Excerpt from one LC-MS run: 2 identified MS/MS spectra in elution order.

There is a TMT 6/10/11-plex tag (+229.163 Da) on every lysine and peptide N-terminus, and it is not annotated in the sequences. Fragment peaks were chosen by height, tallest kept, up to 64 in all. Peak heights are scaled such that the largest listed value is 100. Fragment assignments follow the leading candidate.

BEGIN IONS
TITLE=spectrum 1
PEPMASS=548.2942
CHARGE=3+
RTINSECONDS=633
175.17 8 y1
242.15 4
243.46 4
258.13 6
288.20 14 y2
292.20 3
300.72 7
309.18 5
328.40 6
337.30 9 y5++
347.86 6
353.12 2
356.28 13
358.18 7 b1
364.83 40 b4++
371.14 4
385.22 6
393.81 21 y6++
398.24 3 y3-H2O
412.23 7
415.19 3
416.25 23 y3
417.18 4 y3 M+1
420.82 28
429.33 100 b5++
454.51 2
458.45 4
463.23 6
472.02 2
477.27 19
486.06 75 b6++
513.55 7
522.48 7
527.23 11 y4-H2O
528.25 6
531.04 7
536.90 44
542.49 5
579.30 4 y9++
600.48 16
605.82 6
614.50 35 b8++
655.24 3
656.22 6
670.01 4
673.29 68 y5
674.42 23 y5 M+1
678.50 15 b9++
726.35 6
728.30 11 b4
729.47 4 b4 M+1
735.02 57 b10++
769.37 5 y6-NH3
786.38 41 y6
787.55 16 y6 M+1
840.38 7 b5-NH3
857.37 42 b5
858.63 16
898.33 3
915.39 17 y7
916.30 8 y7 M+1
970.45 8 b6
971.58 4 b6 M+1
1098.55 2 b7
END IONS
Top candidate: QQNQELQEQLR [0.99]
Formula: C65[13C]4H116N21[15N]O24; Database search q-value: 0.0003; Order not fixed by the main ion series: N3-Q4

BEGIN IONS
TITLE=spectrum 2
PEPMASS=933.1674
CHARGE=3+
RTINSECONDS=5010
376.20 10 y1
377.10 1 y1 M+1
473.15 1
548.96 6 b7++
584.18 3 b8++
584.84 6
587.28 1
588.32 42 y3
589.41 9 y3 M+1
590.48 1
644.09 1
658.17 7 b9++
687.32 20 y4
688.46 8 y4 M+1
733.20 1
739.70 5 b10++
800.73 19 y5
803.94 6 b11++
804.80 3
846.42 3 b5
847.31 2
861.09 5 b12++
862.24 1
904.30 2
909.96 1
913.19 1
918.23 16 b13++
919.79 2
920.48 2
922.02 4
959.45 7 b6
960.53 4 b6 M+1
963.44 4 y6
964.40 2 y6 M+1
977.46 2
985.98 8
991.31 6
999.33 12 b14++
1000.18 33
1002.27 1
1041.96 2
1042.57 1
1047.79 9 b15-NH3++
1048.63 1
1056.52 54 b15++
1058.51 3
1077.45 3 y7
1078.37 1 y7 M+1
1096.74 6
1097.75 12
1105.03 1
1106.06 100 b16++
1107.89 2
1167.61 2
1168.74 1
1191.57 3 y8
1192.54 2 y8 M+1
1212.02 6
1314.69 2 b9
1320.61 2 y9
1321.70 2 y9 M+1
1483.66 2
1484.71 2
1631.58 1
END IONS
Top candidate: NEFLLLHAFYENNYIVPDK [0.99]
Formula: C127[13C]8H199N27[15N]2O35; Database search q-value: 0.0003; Order not fixed by the main ion series: N1-L5, P17-D18

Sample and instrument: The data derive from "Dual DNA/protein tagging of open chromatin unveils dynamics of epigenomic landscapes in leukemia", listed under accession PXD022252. organism=Homo sapiens. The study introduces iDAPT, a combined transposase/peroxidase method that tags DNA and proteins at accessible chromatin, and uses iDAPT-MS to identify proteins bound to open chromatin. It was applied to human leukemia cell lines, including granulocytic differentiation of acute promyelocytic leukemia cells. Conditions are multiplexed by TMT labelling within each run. Recorded for this sample: material: nuclear lysate; extract: streptavidin enrichment of biotin-tagged chromatin proteins. Proteolysis: trypsin. MS/MS on LTQ Orbitrap, fragmentation by CID. Fragment tolerance: 0.5 m/z.